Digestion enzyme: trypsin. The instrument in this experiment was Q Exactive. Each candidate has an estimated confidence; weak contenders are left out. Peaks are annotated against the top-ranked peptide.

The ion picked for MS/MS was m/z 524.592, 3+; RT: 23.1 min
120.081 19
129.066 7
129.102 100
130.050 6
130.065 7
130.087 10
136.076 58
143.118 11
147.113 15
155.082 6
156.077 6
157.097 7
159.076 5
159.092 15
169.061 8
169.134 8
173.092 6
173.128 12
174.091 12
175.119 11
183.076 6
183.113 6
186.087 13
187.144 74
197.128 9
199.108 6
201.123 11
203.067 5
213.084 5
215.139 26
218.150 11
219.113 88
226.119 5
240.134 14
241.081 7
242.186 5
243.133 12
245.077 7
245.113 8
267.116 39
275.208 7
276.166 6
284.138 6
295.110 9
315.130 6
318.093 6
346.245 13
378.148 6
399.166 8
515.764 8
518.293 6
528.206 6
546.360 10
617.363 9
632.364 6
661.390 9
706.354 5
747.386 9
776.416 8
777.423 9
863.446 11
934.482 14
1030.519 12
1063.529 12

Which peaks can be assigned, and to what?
[(129.102, "y1-H2O"), (130.087, "y1-NH3"), (136.076, "imm. Y"), (147.113, "y1"), (201.123, "y2-NH3"), (218.150, "y2"), (267.116, "a2"), (295.110, "b2"), (318.093, "internal SDD"), (346.245, "y3"), (378.148, "b3-H2O"), (546.360, "y5"), (661.390, "y6"), (776.416, "y7"), (863.446, "y8"), (934.482, "y9"), (1063.529, "y10")]

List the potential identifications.
YMTIEASDDSLKAK [0.99]

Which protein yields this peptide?
Profilin (AA0117_g692, A0A177DVN9, Alternaria alternata), residues 72 to 85.